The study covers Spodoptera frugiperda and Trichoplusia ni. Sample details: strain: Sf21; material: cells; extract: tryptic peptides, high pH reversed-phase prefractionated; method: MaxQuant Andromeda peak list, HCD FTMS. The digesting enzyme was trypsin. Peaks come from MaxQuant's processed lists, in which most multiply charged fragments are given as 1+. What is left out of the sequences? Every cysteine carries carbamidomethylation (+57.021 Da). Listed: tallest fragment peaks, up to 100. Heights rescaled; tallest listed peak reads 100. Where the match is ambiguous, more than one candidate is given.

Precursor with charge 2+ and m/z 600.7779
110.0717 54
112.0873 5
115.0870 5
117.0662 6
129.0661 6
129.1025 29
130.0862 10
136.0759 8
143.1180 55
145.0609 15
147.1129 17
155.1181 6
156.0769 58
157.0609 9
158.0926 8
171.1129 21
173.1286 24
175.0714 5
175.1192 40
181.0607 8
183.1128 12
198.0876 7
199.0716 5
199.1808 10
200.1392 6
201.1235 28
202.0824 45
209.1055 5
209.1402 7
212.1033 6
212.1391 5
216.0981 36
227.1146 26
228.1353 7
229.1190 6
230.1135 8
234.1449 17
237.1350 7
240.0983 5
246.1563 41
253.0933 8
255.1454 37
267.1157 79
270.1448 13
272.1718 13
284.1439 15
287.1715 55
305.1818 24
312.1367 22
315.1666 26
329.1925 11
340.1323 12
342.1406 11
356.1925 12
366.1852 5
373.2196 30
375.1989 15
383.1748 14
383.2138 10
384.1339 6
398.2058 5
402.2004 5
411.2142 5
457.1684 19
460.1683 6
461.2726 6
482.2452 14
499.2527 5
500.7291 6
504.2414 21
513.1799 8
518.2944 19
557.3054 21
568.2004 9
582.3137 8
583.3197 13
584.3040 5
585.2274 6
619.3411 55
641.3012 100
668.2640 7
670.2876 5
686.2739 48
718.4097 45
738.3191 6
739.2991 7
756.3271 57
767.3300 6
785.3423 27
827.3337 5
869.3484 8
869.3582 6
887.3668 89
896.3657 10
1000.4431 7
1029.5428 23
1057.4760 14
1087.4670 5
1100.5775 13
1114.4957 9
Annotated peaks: 156.0769 = y(1); 110.0717 = H immonium; 686.2739 = y(6); 201.1235 = b(2); 785.3423 = y(7); 227.1146 = y(2); 315.1666 = internal SQV; 173.1286 = a(2); 457.1684 = y(4); 270.1448 = b(3)-18; 183.1128 = b(2)-18; 342.1406 = y(3); 568.2004 = y(5)-17; 1000.4431 = y(9); 668.2640 = y(6)-18; 460.1683 = internal TQDD; 585.2274 = y(5); 767.3300 = y(7)-18; 209.1055 = y(2)-18; 402.2004 = internal SSQV; 1087.4670 = y(10); 398.2058 = b(4)-18
Suggested sequence: LSSQVTQDDAH (confidence 99%)
Elemental formula: C48H77N15O21
Monoisotopic mass: 1199.5418 Da
Bond coverage: 9 of 10
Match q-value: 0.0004
Protein match: DNA replication licensing factor MCM3 (LOC118269633, A0A2H1WWS3)
Residues: 632-642
Specificity: one end was not made by the enzyme